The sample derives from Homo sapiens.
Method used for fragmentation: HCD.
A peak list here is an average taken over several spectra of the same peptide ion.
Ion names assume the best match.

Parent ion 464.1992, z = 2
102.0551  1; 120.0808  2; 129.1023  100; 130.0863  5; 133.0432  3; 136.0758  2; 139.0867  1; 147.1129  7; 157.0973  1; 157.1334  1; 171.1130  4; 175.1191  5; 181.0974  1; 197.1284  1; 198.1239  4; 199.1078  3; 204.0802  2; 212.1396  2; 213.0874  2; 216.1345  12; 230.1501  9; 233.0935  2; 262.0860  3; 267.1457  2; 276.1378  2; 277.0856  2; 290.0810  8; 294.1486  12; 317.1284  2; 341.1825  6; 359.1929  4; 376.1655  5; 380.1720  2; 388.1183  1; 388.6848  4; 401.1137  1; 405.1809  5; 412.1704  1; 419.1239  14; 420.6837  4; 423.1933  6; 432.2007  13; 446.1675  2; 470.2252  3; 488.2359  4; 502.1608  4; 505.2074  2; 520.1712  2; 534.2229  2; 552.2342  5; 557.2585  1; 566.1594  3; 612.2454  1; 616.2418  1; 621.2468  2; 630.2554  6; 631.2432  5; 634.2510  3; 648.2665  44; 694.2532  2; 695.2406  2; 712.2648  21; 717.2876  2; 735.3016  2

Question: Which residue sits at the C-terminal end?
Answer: Lysine [K].

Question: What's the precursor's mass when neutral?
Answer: The neutral mass is 926.384 Da, from (m/z − 1.00728) × 2.

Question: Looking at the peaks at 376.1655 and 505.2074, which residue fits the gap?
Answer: Delta = 129.0419; match: glutamate (E) (residue mass 129.0426).

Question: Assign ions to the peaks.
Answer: y1 +K at 147.1129, y2 +M[Oxidation] at 294.1486, y3 +E at 423.1933, y4 +E at 552.2342, y5 +C[Carbamidomethyl] at 712.2648, y6²⁺ +K at 420.6837, b2 +SK at 216.1345, b3 +C[Carbamidomethyl] at 376.1655, b4 +E at 505.2074, b5 +E at 634.2510, y1-H2O at 129.1023, y1-NH3 at 130.0863, y2-CH4SO at 230.1501, y2-H2O at 276.1378, y3-CH4SO at 359.1929, y3-H2O at 405.1809, y4-CH4SO at 488.2359, y4-H2O at 534.2229, y5-CH4SO at 648.2665, y5-H2O at 694.2532, y5-NH3 at 695.2406, y6-CH4SO²⁺ at 388.6848, y6-NH3²⁺ at 412.1704, b2-H2O at 198.1239, b2-NH3 at 199.1078, b5-H2O at 616.2418, b6-CH4SO at 717.2876, precursor-CH4SO²⁺ at 432.2007, internal C[Carbamidomethyl]EE-H2O at 401.1137, internal C[Carbamidomethyl]EE at 419.1239, internal C[Carbamidomethyl]EEM[Oxidation] at 566.1594, imm. E at 102.0551, imm. C(cam) at 133.0432

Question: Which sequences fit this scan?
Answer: SKC[Carbamidomethyl]EEM[Oxidation]K
Assignment confidence: firm

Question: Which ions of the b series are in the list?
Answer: b2, b3, b4 and b5.

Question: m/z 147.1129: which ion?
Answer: The identity of the m/z 147.1129 peak is y1: the last residue (K), charge 1+.

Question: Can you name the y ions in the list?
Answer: y1, y2, y3, y4, y5 and y6.

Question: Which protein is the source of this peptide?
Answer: Keratin, type II cuticular Hb3 (KRT83, P78385), residues 304 to 310 (shared; other genes: 4).